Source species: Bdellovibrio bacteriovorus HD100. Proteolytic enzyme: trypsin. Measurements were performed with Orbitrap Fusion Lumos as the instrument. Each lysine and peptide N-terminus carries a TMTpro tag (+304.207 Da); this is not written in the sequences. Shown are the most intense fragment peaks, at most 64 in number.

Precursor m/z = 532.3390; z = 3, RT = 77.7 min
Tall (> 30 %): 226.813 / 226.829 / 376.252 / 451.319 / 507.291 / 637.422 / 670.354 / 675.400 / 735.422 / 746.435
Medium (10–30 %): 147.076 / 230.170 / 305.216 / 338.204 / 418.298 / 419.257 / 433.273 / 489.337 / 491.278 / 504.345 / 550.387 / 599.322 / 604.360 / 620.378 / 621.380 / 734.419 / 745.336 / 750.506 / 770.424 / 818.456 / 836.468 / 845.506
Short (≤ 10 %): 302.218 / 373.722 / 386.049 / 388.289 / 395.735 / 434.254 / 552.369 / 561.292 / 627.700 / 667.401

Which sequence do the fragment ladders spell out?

The neutral mass calculated from the precursor m/z 532.3390 and charge 3+ is 1593.995 Da.

Reading from the C-terminal end, the y series starts at water plus a proton (19.018):
y1 451.319: +432.301 = K(+304.21)
y2 550.387: +99.068 = V
y3 637.422: +87.035 = S
y4 750.506: +113.084 = L/I
Step from the last y ion to MH+: 844.50 = residues left unassigned

The b series is read from the N-terminus and starts from a proton (1.007):
b1 434.254: +433.247 = E with the terminal +304.21
b2 491.278: +57.024 = G
b3 604.360: +113.082 = L/I
b4 675.400: +71.040 = A
b5 746.435: +71.035 = A
b6 845.506: +99.071 = V

Peptide: EGLAAVISVK | calculated mass: 1593.995 Da. Note that the steps do not separate L from I.

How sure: 99%
Annotated peaks: 305.22 tag ion | 434.25 b1 | 451.32 y1 | 491.28 b2 | 550.39 y2 | 604.36 b3 | 637.42 y3 | 675.40 b4 | 746.44 b5 | 750.51 y4 | 845.51 b6